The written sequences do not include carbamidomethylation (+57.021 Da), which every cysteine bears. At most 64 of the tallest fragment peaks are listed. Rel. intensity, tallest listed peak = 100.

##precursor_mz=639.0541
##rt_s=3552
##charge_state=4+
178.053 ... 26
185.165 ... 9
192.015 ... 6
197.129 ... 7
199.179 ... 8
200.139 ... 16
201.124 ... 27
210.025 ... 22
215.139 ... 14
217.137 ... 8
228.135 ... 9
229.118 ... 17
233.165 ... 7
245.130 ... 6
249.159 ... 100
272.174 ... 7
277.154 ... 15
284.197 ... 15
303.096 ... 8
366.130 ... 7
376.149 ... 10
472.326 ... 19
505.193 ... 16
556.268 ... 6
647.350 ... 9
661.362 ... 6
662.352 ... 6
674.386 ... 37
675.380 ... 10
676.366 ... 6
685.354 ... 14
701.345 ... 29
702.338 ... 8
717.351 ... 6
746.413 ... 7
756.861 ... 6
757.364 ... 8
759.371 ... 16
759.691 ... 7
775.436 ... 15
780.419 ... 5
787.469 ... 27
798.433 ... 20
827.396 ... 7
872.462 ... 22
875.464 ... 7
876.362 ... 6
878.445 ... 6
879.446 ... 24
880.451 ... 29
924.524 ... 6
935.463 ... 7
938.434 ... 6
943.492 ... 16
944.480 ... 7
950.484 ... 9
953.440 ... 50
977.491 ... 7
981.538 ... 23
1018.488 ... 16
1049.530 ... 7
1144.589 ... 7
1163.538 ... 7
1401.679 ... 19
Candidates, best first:
* YIDGAKPYDEPCYGHLSDAIIR	0.90
Mods: only the fixed ones | Chemical formula: C114H169N29O36S | Precursor mass error: -5.2 ppm | Intensity explained: 42% | Measured neutral mass: 2552.187 Da | Order not fixed by the main ion series: Y1-I2, D3-G4, A5-K6, P7-E10, P11-C12, S17-D18, A19-R22
Interpreted peaks:
249.159: a2
953.440: y16^2+
674.386: y6
701.345: y12^2+
787.469: y7
981.538: y9
1401.679: y12
472.326: y4
505.193: int. PYDE
277.154: b2
376.149: int. PYD
757.364: y13-NH3^2+
702.338: y18^3+
759.691: y20^3+
1144.589: y10
756.861: y13-H2O^2+
924.524: y8

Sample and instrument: Digest: trypsin. Analysis was carried out on Q Exactive HF.